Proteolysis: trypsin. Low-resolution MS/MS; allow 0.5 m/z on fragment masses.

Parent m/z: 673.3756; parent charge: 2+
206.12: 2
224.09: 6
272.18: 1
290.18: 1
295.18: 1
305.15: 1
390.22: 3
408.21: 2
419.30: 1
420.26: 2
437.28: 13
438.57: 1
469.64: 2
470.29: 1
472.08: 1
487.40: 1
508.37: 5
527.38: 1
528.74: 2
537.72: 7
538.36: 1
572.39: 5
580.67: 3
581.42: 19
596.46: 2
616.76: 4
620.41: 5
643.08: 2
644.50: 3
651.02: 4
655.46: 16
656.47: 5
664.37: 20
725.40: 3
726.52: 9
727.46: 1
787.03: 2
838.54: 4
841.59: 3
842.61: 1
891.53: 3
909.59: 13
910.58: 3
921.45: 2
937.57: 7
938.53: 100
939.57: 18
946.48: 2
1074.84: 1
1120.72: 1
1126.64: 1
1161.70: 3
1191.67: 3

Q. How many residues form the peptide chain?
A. 13 residues long.

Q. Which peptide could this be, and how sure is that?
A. LASK[Label:13C(6)15N(2)]PDAFAPNAK[Label:13C(6)15N(2)]
Assignment confidence: secure, 99%
Could also be: none in contention

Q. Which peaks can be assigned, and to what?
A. 390.22: b4-H2O, 408.21: b4, 420.26: y4-NH3, 437.28: y4, 487.40: b5-H2O, 508.37: y5, 572.39: y11-H2O++, 581.42: y11++, 620.41: b6, 655.46: y6, 656.47: y6 isotope, 664.37: precursor-H2O++, 726.52: y7, 727.46: y7 isotope, 838.54: b8, 841.59: y8, 842.61: y8 isotope, 891.53: b9-H2O, 909.59: b9, 910.58: b9 isotope, 921.45: y9-NH3, 938.53: y9, 939.57: y9 isotope, 1161.70: y11, 1191.67: b12